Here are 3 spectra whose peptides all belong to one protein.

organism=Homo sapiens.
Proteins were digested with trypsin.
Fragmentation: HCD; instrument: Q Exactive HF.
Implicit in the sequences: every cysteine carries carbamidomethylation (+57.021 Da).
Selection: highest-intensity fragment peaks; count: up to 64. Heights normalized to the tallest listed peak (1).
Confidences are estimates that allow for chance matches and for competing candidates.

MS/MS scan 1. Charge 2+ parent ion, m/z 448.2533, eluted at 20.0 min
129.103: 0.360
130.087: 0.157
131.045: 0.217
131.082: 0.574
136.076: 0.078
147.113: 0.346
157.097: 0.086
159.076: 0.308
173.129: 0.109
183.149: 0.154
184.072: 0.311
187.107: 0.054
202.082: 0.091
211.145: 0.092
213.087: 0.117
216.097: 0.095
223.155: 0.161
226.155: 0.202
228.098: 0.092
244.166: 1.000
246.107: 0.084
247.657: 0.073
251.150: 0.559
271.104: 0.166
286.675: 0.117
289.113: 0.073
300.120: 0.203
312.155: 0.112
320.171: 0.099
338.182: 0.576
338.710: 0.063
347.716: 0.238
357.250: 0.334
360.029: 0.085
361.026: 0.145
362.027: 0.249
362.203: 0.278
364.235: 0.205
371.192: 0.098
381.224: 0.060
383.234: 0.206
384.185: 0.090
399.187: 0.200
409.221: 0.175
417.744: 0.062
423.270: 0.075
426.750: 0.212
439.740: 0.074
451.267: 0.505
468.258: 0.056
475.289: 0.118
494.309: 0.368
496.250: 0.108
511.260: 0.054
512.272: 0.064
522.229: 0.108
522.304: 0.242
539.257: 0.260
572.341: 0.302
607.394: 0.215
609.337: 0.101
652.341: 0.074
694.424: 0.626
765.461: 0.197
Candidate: (carb)-SASLHLPK [probable, 85%]; else other [outside chance, 15%]
Identified fragments:
* 147.113 = y1
* 244.166 = y2
* 357.250 = y3
* 494.309 = y4
* 247.657 = y4 2+
* 607.394 = y5
* 694.424 = y6
* 347.716 = y6 2+
* 765.461 = y7
* 383.234 = y7 2+
* 131.045 = b1
* 202.082 = b2
* 289.113 = b3
* 539.257 = b5
* 652.341 = b6
* 129.103 = y1-H2O
* 130.087 = y1-NH3
* 226.155 = y2-H2O
* 338.710 = y6-H2O 2+
* 184.072 = b2-H2O
* 271.104 = b3-H2O
* 384.185 = b4-H2O
* 511.260 = a5
* 439.740 = precursor-NH3 2+
* 131.082 = int. AS-CO
* 159.076 = int. AS
* 183.149 = int. LP-CO
* 211.145 = int. LP
* 223.155 = int. LH-CO
* 251.150 = int. LH
* 320.171 = int. SLH-H2O
* 338.182 = int. SLH
* 364.235 = int. LHL
* 409.221 = int. ASLH
* 451.267 = int. SLHL

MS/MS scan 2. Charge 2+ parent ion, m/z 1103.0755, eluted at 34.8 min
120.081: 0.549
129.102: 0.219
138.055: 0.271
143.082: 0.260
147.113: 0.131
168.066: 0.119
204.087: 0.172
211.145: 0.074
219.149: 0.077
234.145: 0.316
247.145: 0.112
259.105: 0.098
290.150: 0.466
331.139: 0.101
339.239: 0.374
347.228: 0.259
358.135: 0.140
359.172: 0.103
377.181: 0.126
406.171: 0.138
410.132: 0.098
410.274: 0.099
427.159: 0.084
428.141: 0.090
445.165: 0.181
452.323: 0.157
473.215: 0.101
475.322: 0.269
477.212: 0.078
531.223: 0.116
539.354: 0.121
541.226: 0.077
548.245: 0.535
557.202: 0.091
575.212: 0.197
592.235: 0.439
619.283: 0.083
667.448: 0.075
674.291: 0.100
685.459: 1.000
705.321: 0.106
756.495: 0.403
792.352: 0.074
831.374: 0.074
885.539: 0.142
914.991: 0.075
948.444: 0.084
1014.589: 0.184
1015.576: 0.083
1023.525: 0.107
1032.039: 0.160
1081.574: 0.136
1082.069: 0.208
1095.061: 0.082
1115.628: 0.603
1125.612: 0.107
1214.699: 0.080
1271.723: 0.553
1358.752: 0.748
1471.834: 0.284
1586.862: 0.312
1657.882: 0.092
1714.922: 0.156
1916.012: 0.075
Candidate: (carb)-VFSNGADLSGVTEEAPLKLSK [probable, 90%]
Identified fragments:
* 147.113 = y1
* 234.145 = y2
* 347.228 = y3
* 475.322 = y4
* 685.459 = y6
* 756.495 = y7
* 885.539 = y8
* 1014.589 = y9
* 1115.628 = y10
* 1214.699 = y11
* 1271.723 = y12
* 1358.752 = y13
* 1471.834 = y14
* 1586.862 = y15
* 1714.922 = y17
* 914.991 = y18 2+
* 1916.012 = y19
* 1032.039 = y20 2+
* 143.082 = b1
* 290.150 = b2
* 377.181 = b3
* 548.245 = b5
* 619.283 = b6
* 129.102 = y1-H2O
* 667.448 = y6-H2O
* 1023.525 = y20-NH3 2+
* 359.172 = b3-H2O
* 473.215 = b4-H2O
* 531.223 = b5-NH3
* 211.145 = int. PL
* 259.105 = int. SNG
* 339.239 = int. PLK
* 358.135 = int. NGAD
* 406.171 = int. FSNG
* 410.274 = int. APLK
* 452.323 = int. PLKL
* 539.354 = int. PLKLS
* 120.081 = imm. F

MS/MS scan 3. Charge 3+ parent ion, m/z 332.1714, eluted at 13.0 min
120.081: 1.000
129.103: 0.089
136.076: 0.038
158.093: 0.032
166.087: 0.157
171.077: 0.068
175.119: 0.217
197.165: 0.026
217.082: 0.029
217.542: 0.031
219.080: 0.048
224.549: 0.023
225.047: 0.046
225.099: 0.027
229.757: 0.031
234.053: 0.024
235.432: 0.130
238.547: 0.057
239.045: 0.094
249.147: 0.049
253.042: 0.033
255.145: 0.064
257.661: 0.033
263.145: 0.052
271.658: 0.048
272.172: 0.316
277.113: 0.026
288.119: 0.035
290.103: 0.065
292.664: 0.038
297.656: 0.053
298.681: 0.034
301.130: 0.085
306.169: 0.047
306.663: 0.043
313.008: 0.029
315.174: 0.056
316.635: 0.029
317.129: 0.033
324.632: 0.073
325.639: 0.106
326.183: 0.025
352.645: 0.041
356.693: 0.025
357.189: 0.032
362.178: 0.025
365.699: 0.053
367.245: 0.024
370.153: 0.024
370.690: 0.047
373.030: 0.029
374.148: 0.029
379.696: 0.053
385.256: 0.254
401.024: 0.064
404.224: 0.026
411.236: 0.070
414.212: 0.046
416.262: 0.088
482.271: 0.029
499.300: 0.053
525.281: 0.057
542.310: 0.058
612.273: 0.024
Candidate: KLYHSEAF [probable, 90%]
Identified fragments:
* 166.087 = y1
* 542.310 = b4
* 271.658 = b4 2+
* 315.174 = b5 2+
* 379.696 = b6 2+
* 525.281 = b4-NH3
* 263.145 = b4-NH3 2+
* 306.169 = b5-H2O 2+
* 306.663 = b5-NH3 2+
* 370.690 = b6-H2O 2+
* 288.119 = int. SEA
* 414.212 = int. LYH
* 120.081 = imm. F
* 136.076 = imm. Y

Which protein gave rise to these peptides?
Alpha-1-antitrypsin (SERPINA1, P01009).

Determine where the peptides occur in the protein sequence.
KLYHSEAF (160-167), SASLHLPK (307-314), VFSNGADLSGVTEEAPLKLSK (335-355).

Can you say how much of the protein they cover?
Coverage = 37/418 residues = 9%.